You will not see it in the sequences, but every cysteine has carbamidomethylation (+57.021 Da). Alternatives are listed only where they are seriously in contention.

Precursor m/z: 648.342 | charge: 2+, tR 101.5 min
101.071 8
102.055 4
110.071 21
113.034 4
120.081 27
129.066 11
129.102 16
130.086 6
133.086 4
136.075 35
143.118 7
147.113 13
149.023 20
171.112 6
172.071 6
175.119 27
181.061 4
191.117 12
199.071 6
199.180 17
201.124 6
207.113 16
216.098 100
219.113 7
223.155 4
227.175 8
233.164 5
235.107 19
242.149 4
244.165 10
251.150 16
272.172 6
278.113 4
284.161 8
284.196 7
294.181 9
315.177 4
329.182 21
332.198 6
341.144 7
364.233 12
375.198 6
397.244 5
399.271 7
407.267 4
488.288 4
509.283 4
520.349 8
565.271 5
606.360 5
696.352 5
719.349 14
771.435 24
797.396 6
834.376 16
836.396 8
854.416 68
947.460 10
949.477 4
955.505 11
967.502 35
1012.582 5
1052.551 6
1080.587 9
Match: TNLIGTYNMIR
Probability: 99%
Modified residues: none
Formula: C56H94N16O17S
Cleavages seen: 6 of 10
Order not shown by the fragments: T1-N2, Y7-I10
Fragment matches: 216.098 -> b2, 854.416 -> y7, 967.502 -> y8, 136.075 -> immonium Y, 175.119 -> y1, 329.182 -> b3, 199.180 -> int. LI-CO, 1080.587 -> y9, 227.175 -> int. LI, 284.196 -> int. LIG, 143.118 -> int. IG-CO, 797.396 -> y6, 171.112 -> int. IG, 199.071 -> b2-NH3, 696.352 -> y5, 278.113 -> int. YN

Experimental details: This sample is of Schistosoma mansoni origin. Conditions of this sample: material: male head; time: adult, 45 days after mouse infection; sex: male. For digestion, trypsin was used.